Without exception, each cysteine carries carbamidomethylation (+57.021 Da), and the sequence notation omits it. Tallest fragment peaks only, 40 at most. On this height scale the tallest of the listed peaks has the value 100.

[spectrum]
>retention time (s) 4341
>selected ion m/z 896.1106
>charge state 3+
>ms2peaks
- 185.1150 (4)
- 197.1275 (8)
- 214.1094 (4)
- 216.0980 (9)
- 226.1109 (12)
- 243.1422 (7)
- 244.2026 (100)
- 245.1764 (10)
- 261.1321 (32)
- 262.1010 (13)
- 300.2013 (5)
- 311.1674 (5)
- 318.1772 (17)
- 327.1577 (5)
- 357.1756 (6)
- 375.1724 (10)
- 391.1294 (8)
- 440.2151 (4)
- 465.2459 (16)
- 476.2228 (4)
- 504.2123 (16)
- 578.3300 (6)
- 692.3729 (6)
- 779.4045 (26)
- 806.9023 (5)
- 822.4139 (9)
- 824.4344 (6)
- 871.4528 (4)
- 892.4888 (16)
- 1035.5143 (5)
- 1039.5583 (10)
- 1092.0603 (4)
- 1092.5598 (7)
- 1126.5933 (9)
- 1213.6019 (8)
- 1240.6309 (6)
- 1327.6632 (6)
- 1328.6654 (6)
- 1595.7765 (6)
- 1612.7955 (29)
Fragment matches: 318.1772: y3, 465.2459: y4, 578.3300: y5, 692.3729: y6, 779.4045: y7, 892.4888: y8, 1039.5583: y9, 1126.5933: y10, 1240.6309: y11, 1327.6632: y12, 1612.7955: y15, 806.9023: y15^2, 1035.5143: y19^2, 1092.0603: y20^2, 375.1724: b3, 504.2123: b4, 1595.7765: y15-NH3, 197.1275: b2-CH4SO, 440.2151: b4-CH4SO, 216.0980: internal NT, 357.1756: internal NEL, 391.1294: internal M[Oxidation]NE, 1092.5598: y20^2 iso1, 1328.6654: y12 iso1
Proposed peptide: IM[Oxidation]NELNTNKPSTSNSFISNLFGNK
P(correct): 99%
PTMs: oxidation on M2
Calculated mass: 2685.3068 Da
Share of listed intensity explained: 51%
Backbone bonds with an ion: 14 of 23
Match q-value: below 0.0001
Order taken from the database: I1-N3, N6-K9, P10-T12, G22-K24

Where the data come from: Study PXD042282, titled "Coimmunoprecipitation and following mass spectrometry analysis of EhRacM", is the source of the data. The biological source of the sample is Entamoeba histolytica HM-1:IMSS. Conditions of this sample: strain: HM-1:IMSS; material: trophozoites; genotype: empty vector (pEhEx-HA mock); treatment: DSP crosslinking; medium: BIS medium; extract: anti-HA co-immunoprecipitation eluate. The peptides come from proteins digested with trypsin. MS used: Orbitrap Fusion Lumos.